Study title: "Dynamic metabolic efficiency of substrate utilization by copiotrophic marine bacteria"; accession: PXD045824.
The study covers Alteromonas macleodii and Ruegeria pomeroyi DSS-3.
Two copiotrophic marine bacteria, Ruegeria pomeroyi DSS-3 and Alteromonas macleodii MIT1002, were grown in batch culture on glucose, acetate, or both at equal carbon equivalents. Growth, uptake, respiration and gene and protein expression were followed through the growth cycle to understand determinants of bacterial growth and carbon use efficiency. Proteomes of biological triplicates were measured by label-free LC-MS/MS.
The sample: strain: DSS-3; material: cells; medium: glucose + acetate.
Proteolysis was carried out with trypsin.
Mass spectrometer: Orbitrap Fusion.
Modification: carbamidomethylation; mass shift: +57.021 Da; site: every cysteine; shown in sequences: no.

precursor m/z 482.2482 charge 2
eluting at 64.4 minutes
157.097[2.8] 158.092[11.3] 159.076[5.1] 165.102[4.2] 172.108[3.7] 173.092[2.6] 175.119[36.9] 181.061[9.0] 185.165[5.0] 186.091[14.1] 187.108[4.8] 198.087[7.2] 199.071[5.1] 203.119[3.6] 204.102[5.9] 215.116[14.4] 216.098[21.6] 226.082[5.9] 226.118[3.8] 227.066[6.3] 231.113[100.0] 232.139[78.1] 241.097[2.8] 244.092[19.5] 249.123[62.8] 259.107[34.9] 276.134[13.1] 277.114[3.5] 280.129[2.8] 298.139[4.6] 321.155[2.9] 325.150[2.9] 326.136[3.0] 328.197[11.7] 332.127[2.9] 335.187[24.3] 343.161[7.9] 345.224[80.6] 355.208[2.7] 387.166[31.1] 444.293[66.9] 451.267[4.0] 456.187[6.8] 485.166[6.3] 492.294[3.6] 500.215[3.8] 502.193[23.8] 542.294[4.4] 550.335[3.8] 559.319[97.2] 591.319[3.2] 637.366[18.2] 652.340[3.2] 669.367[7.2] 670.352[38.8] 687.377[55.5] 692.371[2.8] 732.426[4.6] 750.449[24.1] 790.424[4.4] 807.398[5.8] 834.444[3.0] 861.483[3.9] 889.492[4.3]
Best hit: EFQDVIGR
Confidence in the match: 99%
Mods: none
Theoretical neutral mass: 962.4821 Da
Cleavages seen: 7 of 7
From protein: Flavin-dependent thymidylate synthase (thyX, Q5LTY7)
Residues: 295-302
Species: Ruegeria pomeroyi
Measured neutral mass: 962.482 Da
Labelled peaks:
559.319 → y5
345.224 → y3
232.139 → y2
444.293 → y4
249.123 → a2
687.377 → y6
670.352 → y6-17
175.119 → y1
259.107 → b2-18
387.166 → b3-18
335.187 → y6-18^2
502.193 → b4-18
216.098 → internal-QD-28
244.092 → internal-QD
215.116 → y2-17
276.134 → internal-FQ
328.197 → y3-17
158.092 → y1-17
343.161 → internal-QDV
669.367 → y6-18
542.294 → y5-17
834.444 → y7